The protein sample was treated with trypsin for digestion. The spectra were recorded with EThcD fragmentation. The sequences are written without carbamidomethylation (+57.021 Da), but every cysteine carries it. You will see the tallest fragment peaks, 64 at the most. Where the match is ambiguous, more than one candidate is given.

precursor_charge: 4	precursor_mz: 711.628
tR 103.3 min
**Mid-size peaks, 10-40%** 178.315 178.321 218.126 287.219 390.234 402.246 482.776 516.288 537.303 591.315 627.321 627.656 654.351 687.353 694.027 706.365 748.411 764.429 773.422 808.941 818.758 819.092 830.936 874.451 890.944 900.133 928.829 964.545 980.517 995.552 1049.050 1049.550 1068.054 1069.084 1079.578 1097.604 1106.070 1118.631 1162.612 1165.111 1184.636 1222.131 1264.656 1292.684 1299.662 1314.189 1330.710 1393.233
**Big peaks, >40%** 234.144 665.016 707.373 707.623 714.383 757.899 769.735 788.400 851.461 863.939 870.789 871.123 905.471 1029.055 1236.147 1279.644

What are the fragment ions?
{"234.144": "y2", "390.234": "y4", "537.303": "y5", "764.429": "y7", "851.461": "y8", "964.545": "y9", "482.776": "y9++", "980.517": "y19++", "218.126": "z2", "748.411": "z7", "1118.631": "z11", "1330.710": "z13", "773.422": "z15++", "830.936": "z16++", "874.451": "z17++", "1029.055": "z20++", "1079.578": "z21++", "1165.111": "z23++", "1222.131": "z24++", "1279.644": "z25++", "890.944": "b17++", "627.321": "b18+++", "665.016": "b19+++", "694.027": "b20+++", "769.735": "b22+++", "818.758": "b23+++", "870.789": "b25+++", "287.219": "c2", "402.246": "c3", "516.288": "c4", "687.353": "c6", "788.400": "c7", "1097.604": "c10", "1184.636": "c11", "1299.662": "c12", "714.383": "c13++", "757.899": "c14++", "863.939": "c16++", "1049.050": "c20++", "1106.070": "c21++", "1162.612": "c22++", "1236.147": "c23++", "1264.656": "c24++", "1314.189": "c25++", "905.471": "c26+++", "707.373": "prec-NH3++++", "627.656": "b18+++ 13C", "707.623": "prec-NH3++++ 13C", "819.092": "b23+++ 13C", "871.123": "b25+++ 13C", "1049.550": "c20++ 13C"}

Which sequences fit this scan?
LRDNNGTLPVSDKSDPAVISNLFGVSK
Reliability: 99%
Competing matches: none

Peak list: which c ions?
c2, c3, c4, c6, c7, c10, c11, c12, c13, c14, c16, c20, c21, c22, c23, c24, c25 and c26.

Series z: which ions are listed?
z2, z7, z11, z13, z15, z16, z17, z20, z21, z23, z24 and z25.